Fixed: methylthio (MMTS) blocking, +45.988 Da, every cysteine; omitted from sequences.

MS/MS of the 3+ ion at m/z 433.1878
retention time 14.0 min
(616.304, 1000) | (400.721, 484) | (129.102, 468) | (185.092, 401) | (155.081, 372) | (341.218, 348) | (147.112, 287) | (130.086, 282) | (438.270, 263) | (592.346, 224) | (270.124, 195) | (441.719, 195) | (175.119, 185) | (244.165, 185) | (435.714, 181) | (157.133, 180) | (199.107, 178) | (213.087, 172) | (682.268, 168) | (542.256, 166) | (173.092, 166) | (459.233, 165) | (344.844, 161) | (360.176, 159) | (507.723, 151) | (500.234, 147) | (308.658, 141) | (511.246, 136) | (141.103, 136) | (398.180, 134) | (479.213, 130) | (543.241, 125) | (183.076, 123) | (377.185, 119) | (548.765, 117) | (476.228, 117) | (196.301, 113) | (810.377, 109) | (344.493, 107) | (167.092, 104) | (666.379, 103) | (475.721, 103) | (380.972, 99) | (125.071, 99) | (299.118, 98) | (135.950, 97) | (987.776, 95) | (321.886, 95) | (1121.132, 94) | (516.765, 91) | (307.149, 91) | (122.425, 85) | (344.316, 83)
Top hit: DPAGM(+15.99)GHPTENR
Probability: 90%
PTMs: oxidation on M5
Formula: C51H80N18O20S
Theoretical neutral mass: 1296.5517 Da
Share of listed intensity explained: 28%
Cleavages seen: 7 of 11
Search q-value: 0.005
Species: Marchantia polymorpha
Ions assigned:
175.119 y1
616.304 y5
308.658 y5 2+
377.185 y6 2+
810.377 y7
479.213 y8 2+
507.723 y9 2+
543.241 y10 2+
213.087 b2
475.721 y9-CH4SO 2+
511.246 y10-CH4SO 2+
185.092 a2

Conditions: Organism: Marchantia polymorpha. Digestion was done with trypsin. Recorded with HCD fragmentation (instrument: Orbitrap Exploris 480).